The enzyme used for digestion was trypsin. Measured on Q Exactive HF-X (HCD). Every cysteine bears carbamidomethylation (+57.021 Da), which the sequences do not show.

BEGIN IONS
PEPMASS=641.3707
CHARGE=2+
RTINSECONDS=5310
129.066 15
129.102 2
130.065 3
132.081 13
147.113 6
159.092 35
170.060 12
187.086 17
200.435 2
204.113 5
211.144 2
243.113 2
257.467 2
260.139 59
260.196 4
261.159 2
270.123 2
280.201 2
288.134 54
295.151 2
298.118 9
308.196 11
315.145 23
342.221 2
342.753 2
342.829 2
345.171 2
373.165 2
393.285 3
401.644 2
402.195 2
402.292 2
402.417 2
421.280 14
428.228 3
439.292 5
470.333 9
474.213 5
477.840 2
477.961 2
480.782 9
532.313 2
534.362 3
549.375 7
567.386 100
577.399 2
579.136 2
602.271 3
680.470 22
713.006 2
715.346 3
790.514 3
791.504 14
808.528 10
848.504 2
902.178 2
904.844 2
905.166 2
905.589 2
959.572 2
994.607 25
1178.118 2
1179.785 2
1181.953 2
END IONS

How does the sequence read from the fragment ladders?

Converting the precursor at m/z 641.3707 (2+) to neutral mass gives 1280.727 Da.

y-ion series, C-terminus onward, starting at 19.018 (water plus a proton):
y1 147.113: +128.095 = K
y2 260.196: +113.083 = L/I
y4 470.333: +210.137 = a gap that could be L/I + P
y5 567.386: +97.053 = P
y6 680.470: +113.084 = L/I
y7 808.528: +128.058 = Q
y8 994.607: +186.079 = W
Whole peptide (MH+) minus the last y ion: 287.13 = a gap that could be M + R, or T + W

b ladder from the N-terminus, baseline proton = 1.007:
b2 288.134: +287.127 = a gap that could be M + R, or T + W
b3 474.213: +186.079 = W
b4 602.271: +128.058 = Q

Sequence with mass gaps: <287.127>WQLP<210.137>LK. L = Leu or Ile.

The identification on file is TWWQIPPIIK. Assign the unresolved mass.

287.127: TW, 287.127 by calculation
210.137: PI, 210.137 by calculation
Calculated mass 1280.728 Da; observed 1280.727 Da.

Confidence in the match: 99%
Fragment assignments: y1 at 147.113, y2 at 260.196, y4 at 470.333, y5 at 567.386, y6 at 680.470, y7 at 808.528, y8 at 994.607, b2 at 288.134, b3 at 474.213, b4 at 602.271, y1-18 at 129.102, y7-17 at 791.504, b2-18 at 270.123, a2 at 260.139, internal IP at 211.144, internal IPP at 308.196, internal WQ at 315.145, internal WW-28 at 345.171, internal WW at 373.165, internal IPPI at 421.280, internal WQI at 428.228, imm. W at 159.092